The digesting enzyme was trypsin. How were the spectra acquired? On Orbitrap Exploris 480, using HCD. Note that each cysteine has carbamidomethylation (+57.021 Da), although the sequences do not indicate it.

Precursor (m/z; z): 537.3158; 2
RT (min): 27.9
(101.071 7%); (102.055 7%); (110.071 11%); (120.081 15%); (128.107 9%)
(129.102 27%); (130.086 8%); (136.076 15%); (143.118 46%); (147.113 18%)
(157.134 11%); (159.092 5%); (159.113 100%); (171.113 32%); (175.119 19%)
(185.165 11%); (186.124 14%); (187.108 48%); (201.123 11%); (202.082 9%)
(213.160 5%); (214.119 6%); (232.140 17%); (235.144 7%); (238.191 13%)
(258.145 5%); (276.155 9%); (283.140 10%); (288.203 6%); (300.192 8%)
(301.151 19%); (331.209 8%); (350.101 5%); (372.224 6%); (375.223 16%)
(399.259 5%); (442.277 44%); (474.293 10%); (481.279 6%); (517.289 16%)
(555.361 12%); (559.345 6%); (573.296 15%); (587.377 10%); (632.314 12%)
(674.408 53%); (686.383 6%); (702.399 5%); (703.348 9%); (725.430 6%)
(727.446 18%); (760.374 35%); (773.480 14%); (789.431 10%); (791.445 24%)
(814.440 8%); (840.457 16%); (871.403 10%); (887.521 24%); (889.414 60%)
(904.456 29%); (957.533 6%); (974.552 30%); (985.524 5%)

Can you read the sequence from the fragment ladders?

From precursor m/z 537.3158 and charge 2+, the neutral mass comes to 1072.617 Da.

y ladder (C-terminus first), start = water + proton (19.018):
y1 147.113: +128.095 = K
y2 276.155: +129.042 = E
y3 375.223: +99.068 = V
y4 474.293: +99.070 = V
y5 587.377: +113.084 = L/I
y6 674.408: +87.031 = S
y7 773.480: +99.072 = V
y8 887.521: +114.041 = N
y9 974.552: +87.031 = S
Gap from the last y ion to MH+: 99.07 = V

From the N-terminus, the b series, with one proton (1.007) as its origin:
b2 187.108: +186.101 = a mass that would fit S + V
b3 301.151: +114.043 = N

The assignment is VSNVSLVVEK, and calculation gives its mass as 1072.613 Da. The masses do not tell L from I, so that choice is not read from the ladders.

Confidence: 99%
Explained peaks:
- a2, 159.113
- y6, 674.408
- b2, 187.108
- y9, 974.552
- y1-18, 129.102
- y8, 887.521
- b3, 301.151
- y1, 147.113
- y3, 375.223
- y7, 773.480
- b3-18, 283.140
- y5, 587.377
- y4, 474.293
- y2, 276.155
- int VSL, 300.192
- y1-17, 130.086
- imm(E), 102.055
- y9-17, 957.533
- y2-18, 258.145
- int VSLV, 399.259